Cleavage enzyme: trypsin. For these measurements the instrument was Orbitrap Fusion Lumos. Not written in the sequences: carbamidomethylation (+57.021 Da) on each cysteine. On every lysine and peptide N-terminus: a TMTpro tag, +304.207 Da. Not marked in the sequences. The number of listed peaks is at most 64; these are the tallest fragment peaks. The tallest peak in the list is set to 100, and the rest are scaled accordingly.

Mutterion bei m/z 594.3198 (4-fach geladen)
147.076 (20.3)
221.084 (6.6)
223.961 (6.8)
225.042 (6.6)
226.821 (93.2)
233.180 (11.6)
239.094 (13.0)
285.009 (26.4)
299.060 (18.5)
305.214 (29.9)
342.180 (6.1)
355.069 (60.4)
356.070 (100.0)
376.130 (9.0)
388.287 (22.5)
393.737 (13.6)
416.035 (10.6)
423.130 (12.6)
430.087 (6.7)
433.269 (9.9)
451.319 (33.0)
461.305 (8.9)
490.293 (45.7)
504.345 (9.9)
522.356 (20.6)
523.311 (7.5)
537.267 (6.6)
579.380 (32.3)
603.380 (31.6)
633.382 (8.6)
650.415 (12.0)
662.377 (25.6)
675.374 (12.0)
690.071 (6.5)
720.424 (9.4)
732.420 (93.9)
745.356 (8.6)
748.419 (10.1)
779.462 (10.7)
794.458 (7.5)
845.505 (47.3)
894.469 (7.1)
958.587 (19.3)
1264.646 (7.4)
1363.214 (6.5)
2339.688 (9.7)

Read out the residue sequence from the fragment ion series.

The precursor at m/z 594.3198, charge 4+, has a neutral mass of 2373.250 Da.

Beginning at water plus a proton (19.018), read the y ions from the C-terminus:
y1 147.076: +128.058 = Q
y2 579.380: +432.304 = K(+304.21)
y3 650.415: +71.035 = A
y4 779.462: +129.047 = E
Last y -> MH+ (whole peptide): 1594.80 = a stretch of undetermined residues

In the b series, reading runs from the N-terminus and begins at a proton (1.007):
b1 433.269: +432.262 = Q with the terminal +304.21
b2 490.293: +57.024 = G
b3 603.380: +113.087 = L/I
b4 732.420: +129.040 = E
b5 845.505: +113.085 = L/I
b6 958.587: +113.082 = L/I

From b 958.587, y 779.462 and the neutral mass: 637.22 = a stretch of undetermined residues

Putting the steps together: QGLELL{637.22}EAKQ. This is not a full sequence. Each L may be isoleucine.

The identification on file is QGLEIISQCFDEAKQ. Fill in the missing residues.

- SQC(+57.02)FD: calculated 637.217, observed 637.22
Its calculated mass is 2373.250 Da, and the precursor gives 2373.250.

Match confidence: 99%
Peak annotations: 147.076 (y1), 579.380 (y2), 650.415 (y3), 779.462 (y4), 433.269 (b1), 490.293 (b2), 603.380 (b3), 732.420 (b4), 845.505 (b5), 958.587 (b6), 633.382 (y3-NH3), 376.130 (internal-SQC), 423.130 (internal-CFD), 748.419 (internal-DEAK), 305.214 (tag ion)